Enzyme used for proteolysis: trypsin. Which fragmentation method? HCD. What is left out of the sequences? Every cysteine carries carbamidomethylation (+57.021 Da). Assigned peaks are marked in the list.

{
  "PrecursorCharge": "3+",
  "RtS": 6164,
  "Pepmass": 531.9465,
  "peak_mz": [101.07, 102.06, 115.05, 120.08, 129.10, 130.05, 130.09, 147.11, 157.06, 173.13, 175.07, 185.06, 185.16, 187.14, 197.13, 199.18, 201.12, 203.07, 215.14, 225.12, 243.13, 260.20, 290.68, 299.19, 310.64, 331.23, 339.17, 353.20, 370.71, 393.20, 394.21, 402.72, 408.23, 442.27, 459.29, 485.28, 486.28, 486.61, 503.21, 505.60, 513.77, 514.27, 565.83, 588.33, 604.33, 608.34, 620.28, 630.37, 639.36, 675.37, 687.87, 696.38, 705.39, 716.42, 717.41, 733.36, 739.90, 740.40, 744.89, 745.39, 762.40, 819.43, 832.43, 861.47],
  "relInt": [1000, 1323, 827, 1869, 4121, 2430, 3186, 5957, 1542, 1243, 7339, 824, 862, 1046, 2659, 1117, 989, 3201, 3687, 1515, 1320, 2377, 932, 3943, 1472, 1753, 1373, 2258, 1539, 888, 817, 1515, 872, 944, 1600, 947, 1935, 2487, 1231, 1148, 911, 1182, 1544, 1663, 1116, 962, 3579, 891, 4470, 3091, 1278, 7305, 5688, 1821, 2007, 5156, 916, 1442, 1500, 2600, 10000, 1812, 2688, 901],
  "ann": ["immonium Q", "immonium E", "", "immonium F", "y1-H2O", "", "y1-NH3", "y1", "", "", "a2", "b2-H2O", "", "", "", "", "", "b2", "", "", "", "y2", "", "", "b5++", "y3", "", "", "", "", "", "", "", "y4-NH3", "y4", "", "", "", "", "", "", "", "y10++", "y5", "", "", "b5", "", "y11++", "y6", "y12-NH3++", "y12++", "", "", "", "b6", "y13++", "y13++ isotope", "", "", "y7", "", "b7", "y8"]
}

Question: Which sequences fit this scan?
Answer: {"DSNFRLVSSEQALK": "high, 99%"}
Another precursor seems to contribute: ELNPSLNFK, charge 2, m/z 531.29; its peaks: b2 243.13, y3 408.23, y5 608.34, y6 705.39, y7 819.43